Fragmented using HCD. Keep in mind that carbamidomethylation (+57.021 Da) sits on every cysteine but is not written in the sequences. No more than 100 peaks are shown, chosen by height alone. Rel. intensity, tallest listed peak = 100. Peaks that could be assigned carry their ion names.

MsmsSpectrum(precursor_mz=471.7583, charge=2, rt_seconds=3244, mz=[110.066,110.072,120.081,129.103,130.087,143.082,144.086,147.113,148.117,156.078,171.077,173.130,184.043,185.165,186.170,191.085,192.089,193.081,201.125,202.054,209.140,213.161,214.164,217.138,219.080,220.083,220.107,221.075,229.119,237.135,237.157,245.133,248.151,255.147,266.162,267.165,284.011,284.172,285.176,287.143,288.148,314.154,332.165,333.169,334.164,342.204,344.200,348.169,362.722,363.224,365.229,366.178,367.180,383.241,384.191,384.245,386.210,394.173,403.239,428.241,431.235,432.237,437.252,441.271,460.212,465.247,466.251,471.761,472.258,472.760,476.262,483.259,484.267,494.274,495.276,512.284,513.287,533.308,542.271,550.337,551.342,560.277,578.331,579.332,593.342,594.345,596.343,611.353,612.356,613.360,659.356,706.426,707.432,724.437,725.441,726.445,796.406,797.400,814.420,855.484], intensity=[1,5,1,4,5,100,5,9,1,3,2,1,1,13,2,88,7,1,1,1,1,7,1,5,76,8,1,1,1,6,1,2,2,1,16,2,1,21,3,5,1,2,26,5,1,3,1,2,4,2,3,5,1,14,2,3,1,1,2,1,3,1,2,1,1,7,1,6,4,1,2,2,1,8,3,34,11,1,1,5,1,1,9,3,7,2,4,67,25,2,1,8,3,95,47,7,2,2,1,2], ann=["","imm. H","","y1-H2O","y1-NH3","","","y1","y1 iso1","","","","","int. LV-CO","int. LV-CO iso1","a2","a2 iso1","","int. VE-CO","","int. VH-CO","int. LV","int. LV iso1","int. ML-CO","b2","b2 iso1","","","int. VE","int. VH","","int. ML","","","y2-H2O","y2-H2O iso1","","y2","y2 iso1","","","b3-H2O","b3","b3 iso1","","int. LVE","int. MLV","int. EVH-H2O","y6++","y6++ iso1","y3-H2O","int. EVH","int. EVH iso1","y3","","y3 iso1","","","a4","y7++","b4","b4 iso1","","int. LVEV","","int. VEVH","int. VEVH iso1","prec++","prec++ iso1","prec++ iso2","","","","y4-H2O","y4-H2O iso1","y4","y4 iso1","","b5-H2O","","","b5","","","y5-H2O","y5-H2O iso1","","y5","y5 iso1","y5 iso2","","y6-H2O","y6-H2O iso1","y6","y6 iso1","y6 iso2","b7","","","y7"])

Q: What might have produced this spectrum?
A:
  SMLVEVHK	99%

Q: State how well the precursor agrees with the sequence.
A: Theoretical m/z 471.7575; mass error +1.7 ppm.